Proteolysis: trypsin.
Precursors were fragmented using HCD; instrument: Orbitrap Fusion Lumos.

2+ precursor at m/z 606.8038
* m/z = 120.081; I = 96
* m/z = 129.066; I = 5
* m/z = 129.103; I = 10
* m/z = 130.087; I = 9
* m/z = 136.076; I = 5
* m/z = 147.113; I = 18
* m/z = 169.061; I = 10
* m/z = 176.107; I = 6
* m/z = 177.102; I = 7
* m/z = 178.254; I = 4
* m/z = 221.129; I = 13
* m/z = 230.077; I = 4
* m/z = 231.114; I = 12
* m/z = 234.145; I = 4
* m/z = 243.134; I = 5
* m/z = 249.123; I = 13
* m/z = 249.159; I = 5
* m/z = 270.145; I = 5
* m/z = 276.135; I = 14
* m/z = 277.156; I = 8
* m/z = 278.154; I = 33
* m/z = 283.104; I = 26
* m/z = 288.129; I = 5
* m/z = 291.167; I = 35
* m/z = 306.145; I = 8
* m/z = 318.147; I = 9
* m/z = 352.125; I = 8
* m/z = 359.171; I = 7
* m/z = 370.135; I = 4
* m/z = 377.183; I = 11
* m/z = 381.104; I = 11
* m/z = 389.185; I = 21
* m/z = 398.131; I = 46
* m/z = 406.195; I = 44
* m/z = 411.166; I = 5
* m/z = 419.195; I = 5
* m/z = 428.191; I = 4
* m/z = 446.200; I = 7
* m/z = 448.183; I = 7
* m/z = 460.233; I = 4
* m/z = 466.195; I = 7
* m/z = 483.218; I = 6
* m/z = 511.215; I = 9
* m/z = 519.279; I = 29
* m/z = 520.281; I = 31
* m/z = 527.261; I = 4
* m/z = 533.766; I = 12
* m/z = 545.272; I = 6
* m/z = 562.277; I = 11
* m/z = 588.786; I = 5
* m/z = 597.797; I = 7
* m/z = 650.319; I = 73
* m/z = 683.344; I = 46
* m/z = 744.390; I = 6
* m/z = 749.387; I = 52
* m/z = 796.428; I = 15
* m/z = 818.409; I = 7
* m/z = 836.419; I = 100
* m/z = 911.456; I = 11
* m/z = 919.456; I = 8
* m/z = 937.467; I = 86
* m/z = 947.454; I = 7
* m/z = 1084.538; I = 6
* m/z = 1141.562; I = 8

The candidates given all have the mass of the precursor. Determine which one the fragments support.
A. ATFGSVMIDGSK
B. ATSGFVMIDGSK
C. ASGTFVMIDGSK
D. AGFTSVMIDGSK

Candidate D. How many b and y ions match? 10 for A, 8 for B, 8 for C and 14 for D.

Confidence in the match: very strong
Fragment annotation: 120.081: Imm-F; 129.066: b2; 129.103: y1-H2O; 130.087: y1-NH3; 147.113: y1; 221.129: FT-CO internal; 231.114: FT-H2O internal; 234.145: y2; 249.123: FT internal; 276.135: b3; 291.167: y3; 306.145: GFT internal; 318.147: SVM internal; 359.171: b4-H2O; 377.183: b4; 406.195: y4; 419.195: TSVM internal; 446.200: b5-H2O; 460.233: y9-H2O²⁺; 519.279: y5; 533.766: y10-H2O²⁺; 545.272: b6-H2O; 562.277: y11-H2O²⁺; 597.797: precursor-H2O²⁺; 650.319: y6; 749.387: y7; 818.409: y8-H2O; 836.419: y8; 919.456: y9-H2O; 937.467: y9; 1084.538: y10; 1141.562: y11
Another precursor seems to contribute: EGNDLYLEMK, charge 2, m/z 606.29; its peaks: 278.154: y2; 520.281: y4; 683.344: y5; 796.428: y6; 911.456: y7